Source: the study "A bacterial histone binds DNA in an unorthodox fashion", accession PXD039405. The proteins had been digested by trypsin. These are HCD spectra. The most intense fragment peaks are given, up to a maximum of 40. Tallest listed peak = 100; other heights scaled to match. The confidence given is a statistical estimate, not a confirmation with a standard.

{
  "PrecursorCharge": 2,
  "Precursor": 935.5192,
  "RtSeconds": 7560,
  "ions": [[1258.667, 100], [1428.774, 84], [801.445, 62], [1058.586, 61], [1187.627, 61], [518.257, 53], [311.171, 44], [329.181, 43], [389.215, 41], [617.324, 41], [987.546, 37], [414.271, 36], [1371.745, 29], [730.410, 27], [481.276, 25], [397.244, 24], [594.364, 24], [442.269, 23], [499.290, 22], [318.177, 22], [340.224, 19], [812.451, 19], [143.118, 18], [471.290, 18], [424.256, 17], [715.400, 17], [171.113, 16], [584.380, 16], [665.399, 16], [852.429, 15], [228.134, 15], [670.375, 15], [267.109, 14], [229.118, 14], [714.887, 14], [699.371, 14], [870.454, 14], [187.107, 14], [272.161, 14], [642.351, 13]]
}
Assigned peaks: 143.118 is a2+, 171.113 is b2+, 228.134 is int(GLG), 229.118 is int(VE), 272.161 is b3+, 311.171 is b4-H2O+, 318.177 is y3+, 329.181 is b4+, 389.215 is y4+, 414.271 is a5+, 424.256 is b5-H2O+, 442.269 is b5+, 471.290 is a6+, 481.276 is b6-H2O+, 499.290 is b6+, 518.257 is y5+, 594.364 is b7-H2O+, 617.324 is y6+, 665.399 is b8-H2O+, 714.887 is y14++, 730.410 is y7+, 801.445 is y8+, 812.451 is b9+, 987.546 is y9+, 1058.586 is y10+, 1187.627 is y11+, 1258.667 is y12+, 1371.745 is y13+, 1428.774 is y14+
Peptide matches: {"GLTGLGLAEAK(cm)ALVEAGNK": 0.75}
Precursor neutral mass: 1869.024 Da